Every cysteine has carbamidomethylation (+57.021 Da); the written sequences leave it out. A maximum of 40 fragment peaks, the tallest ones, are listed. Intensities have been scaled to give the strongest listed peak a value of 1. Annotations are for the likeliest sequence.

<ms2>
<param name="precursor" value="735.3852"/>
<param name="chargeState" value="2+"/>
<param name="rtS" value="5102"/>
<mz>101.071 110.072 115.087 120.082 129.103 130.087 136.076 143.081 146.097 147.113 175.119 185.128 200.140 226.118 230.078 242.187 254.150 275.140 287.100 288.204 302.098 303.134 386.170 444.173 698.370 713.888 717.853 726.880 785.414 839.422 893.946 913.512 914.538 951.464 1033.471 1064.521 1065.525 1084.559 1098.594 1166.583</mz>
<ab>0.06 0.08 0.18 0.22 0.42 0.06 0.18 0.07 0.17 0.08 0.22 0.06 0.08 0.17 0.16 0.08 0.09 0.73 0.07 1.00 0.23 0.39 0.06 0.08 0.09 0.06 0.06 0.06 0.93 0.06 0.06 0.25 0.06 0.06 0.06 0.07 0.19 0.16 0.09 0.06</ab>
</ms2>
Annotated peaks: 175.119 -> y1, 288.204 -> y2, 785.414 -> y7, 913.512 -> y8, 143.081 -> b1, 444.173 -> b4, 839.422 -> b8, 115.087 -> a1, 302.098 -> internal-EGD
Candidates:
- (carb)-VEGDLKGPEVDIR	90%
Mods: carbamylation on the N-terminus; Chemical formula: C62H104N18O23; Theoretical neutral mass: 1468.7522 Da; Intensity explained: 42%; Cleavages seen: 7 of 12; Protein: Neuroblast differentiation-associated protein AHNAK (AHNAK, Q09666); Taxon: Homo sapiens; Precursor neutral mass: 1468.756 Da; Order not fixed by the main ion series: E2-D4, G7-P8, E9-D11

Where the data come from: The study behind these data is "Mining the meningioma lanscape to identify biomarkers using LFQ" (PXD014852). organism=Homo sapiens. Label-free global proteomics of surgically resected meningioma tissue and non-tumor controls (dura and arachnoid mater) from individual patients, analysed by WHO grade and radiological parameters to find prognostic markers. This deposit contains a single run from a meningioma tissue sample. Conditions of this sample: material: brain tumor tissue; clinical group: meningioma. Proteolytic enzyme: trypsin. For these measurements the instrument was Q Exactive and fragmentation was done by HCD.